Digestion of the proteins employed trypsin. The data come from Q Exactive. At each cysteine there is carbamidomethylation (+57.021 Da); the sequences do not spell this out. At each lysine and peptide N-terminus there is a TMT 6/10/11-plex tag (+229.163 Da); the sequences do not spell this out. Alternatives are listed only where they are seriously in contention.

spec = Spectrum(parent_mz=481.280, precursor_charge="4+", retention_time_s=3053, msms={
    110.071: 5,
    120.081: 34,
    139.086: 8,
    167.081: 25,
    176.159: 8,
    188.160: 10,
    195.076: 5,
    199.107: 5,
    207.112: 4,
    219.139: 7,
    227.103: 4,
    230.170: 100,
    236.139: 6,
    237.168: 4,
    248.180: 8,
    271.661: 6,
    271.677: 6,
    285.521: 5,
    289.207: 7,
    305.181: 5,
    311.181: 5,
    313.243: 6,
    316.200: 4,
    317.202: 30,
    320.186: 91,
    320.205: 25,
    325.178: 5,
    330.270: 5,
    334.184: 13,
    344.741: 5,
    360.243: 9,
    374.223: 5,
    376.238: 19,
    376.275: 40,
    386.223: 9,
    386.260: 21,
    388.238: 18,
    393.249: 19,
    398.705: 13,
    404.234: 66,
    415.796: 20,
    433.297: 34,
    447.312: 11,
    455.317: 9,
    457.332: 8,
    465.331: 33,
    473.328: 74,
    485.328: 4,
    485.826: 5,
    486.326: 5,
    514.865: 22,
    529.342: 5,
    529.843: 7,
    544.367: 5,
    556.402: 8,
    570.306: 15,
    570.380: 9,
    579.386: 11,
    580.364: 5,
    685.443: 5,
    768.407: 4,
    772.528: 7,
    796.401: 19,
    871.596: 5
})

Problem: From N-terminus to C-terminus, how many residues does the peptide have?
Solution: Its length is 11 residues.

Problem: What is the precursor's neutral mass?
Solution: Computed: 1921.091 Da. Method: (m/z − 1.00728) × 4.

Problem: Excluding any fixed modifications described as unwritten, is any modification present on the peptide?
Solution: Yep: phosphorylation on S4.

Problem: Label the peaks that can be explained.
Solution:
m/z 376.28: y_1
m/z 473.33: y_2
m/z 237.17: y_2^2
m/z 415.80: y_3^2
m/z 465.33: y_4^2
m/z 514.87: y_5^2
m/z 579.39: y_6^2
m/z 317.20: b_1
m/z 404.23: b_2
m/z 455.32: y_2-H2O
m/z 570.38: y_6-H2O^2
m/z 386.22: b_2-H2O
m/z 570.31: b_4-H3PO4
m/z 796.40: b_6-H3PO4
m/z 289.21: a_1
m/z 376.24: a_2
m/z 556.40: VVK internal
m/z 685.44: EVVK internal
m/z 230.17: intact tag

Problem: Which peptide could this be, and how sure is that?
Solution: SSPS(ph)PEVVKPK (0.98)